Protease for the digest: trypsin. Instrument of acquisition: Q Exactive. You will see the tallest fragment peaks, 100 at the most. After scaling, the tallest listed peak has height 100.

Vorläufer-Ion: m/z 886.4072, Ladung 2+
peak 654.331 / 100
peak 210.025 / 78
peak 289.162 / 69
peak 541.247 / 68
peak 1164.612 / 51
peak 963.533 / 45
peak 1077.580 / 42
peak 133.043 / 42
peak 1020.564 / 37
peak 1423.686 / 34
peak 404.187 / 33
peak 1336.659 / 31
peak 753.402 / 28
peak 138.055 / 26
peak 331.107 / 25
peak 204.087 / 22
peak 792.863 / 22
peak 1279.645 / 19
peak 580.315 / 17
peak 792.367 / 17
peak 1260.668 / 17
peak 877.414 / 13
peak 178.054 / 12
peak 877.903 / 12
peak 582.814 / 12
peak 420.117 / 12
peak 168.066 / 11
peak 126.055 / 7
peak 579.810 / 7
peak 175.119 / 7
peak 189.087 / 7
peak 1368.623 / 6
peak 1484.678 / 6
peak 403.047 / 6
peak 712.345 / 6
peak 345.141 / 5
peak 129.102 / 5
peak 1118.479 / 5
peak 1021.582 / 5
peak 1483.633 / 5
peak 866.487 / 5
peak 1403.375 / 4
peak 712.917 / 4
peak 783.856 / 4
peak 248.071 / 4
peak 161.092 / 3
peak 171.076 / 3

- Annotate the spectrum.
  175.119 → y1
289.162 → y3
404.187 → y4
541.247 → y5
654.331 → y6
753.402 → y7
866.487 → y8
963.533 → y9
1020.564 → y10
1077.580 → y11
1164.612 → y12
582.814 → y12²⁺
1279.645 → y13
1336.659 → y14
1423.686 → y15
712.345 → y15²⁺
792.367 → y16²⁺
189.087 → b2
1118.479 → b12
1368.623 → b14
1483.633 → b15
783.856 → y16-NH3²⁺
171.076 → b2-H2O
331.107 → b3-H2O
161.092 → a2
877.903 → prec-NH3²⁺
248.071 → int(C[Carbamidomethyl]S)
420.117 → int(C[Carbamidomethyl]SGD)
133.043 → immonium C(cam)
792.863 → y16²⁺+i

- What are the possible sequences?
  STC[Carbamidomethyl]SGDSGGPLVLHDGGR (confidence 99%)

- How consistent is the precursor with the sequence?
  theoretical_mz=886.4050; error=+2.4 ppm.

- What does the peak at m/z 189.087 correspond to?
  The ion observed at m/z 189.087 is b2. It represents the first 2 residues (ST), charge 1+.

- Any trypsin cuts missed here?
  Count: 0.

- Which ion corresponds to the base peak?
  m/z 654.331 is assigned as y6, that is, the last 6 residues (LHDGGR), charge 1+.